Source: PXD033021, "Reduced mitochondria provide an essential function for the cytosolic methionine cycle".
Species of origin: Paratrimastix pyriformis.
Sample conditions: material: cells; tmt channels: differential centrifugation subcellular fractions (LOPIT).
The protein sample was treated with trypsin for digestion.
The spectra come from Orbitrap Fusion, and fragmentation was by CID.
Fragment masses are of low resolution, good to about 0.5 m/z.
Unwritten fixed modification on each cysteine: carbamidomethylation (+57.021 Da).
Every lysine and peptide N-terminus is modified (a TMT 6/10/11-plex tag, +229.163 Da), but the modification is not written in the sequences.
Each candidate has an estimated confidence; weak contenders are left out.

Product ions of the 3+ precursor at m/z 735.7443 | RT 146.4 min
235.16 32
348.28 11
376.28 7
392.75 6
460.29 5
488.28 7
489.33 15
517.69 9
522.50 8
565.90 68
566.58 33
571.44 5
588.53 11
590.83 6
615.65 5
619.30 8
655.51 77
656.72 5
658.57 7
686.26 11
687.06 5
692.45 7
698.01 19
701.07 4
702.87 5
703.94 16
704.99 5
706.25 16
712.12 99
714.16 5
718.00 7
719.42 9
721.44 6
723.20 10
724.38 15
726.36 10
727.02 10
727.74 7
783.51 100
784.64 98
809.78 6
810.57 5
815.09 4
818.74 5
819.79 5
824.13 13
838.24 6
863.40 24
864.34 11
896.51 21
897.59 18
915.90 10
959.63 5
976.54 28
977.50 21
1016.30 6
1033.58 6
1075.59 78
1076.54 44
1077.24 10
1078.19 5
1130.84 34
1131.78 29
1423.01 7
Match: EEMDELVPHLPLITALR - 99%
Mods: only the fixed ones
Chemical formula: C96[13C]4H166N23[15N]O29S
Error: +1.5 ppm
Protein match: Dynein heavy chain 1 (PAPYR_1981, A0ABQ8UXC6)
Location: 1121-1137
Species: Paratrimastix pyriformis
Matched peaks:
783.51  y7
896.51  y8
1033.58  y9
517.69  y9++
1130.84  y10
565.90  y10++
615.65  y11++
488.28  b2
619.30  b3
863.40  b5
976.54  b6
1075.59  b7
655.51  b9++
712.12  b10++
959.63  b15++
1016.30  b16++
702.87  b10-H2O++
864.34  b5 isotope
977.50  b6 isotope
1076.54  b7 isotope
1131.78  y10 isotope